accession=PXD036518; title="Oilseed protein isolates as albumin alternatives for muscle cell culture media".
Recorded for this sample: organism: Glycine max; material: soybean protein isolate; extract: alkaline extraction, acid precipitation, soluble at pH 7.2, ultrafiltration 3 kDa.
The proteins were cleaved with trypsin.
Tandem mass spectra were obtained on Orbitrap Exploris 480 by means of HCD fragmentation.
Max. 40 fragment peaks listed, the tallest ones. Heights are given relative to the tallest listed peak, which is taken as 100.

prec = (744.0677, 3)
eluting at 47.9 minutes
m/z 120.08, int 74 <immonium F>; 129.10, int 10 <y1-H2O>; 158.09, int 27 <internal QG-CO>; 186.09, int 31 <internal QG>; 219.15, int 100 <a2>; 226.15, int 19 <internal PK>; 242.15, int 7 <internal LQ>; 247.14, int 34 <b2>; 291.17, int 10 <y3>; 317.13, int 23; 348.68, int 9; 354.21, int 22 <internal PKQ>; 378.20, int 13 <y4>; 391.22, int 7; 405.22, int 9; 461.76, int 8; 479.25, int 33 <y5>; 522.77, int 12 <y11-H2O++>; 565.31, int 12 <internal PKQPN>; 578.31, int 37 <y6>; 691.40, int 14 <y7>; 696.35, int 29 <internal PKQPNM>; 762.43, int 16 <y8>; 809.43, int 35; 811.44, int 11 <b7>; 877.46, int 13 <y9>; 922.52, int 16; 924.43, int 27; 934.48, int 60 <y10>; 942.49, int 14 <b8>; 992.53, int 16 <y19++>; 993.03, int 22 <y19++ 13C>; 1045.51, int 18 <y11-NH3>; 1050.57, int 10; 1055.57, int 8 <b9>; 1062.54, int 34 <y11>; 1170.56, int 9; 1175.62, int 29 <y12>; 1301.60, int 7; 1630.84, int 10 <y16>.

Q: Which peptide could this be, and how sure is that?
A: FVPKQPNMILQGDAIVTSSGK (confident, 99%)